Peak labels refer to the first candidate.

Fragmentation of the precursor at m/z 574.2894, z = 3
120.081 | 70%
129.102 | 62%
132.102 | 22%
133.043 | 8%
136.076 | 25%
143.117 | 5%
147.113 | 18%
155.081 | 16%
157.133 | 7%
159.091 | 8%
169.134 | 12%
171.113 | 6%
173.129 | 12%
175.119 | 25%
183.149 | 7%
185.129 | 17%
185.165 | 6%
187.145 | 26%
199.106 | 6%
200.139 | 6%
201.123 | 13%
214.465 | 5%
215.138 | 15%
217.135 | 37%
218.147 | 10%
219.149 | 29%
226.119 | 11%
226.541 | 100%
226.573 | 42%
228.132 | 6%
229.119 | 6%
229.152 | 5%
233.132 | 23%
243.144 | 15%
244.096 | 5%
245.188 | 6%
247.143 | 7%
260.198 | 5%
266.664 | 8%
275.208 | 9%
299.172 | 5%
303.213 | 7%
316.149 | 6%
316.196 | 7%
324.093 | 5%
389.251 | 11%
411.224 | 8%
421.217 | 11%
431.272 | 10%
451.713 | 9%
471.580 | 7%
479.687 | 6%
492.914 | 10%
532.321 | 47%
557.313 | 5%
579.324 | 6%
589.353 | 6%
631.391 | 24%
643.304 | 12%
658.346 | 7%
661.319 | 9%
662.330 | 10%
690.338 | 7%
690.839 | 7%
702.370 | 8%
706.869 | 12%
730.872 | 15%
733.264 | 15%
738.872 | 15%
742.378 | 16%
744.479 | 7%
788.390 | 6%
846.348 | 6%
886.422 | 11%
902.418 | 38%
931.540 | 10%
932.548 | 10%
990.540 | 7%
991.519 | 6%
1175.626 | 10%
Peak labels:
175.119: y1+ +R
303.213: y2+ +K
431.272: y4+ +GA
532.321: y5+ +T
266.664: y5++
631.391: y6+ +V
316.196: y6++
744.479: y7+ +L
990.540: y9+ +MD
1175.626: y12+ +GGA
690.338: y14++ +GM[+15.9949]
738.872: y15++ +P
492.914: y15+++
658.346: y14-CH4SO++
706.869: y15-CH4SO++
217.135: a2+
690.839: y14++ 13C
Peptide: MIPGM[+15.9949]GGAMDLVTGAKR
Probability: 0.85
Other contenders: M[+15.9949]IPGMGGAMDLVTGAKR (confidence 0.10)
Chemical formula: C71H125N21O22S3
Explained intensity: 21%
Protein match: 3-oxoacid CoA-transferase, B subunit (Ferpe_0537, H9UAY2)
Location: 123-139
Organism: Fervidobacterium pennivorans
Precursor neutral mass: 1719.846 Da

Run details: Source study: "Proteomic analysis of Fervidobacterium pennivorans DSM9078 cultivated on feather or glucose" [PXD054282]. Sample source (organism): Fervidobacterium pennivorans DSM 9078. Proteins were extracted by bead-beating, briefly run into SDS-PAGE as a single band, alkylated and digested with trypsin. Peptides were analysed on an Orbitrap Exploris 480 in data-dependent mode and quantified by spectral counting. Sample details: strain: DSM 9078; genome: CP003260. The peptides result from digestion with trypsin. The peptides were measured on Orbitrap Exploris 480.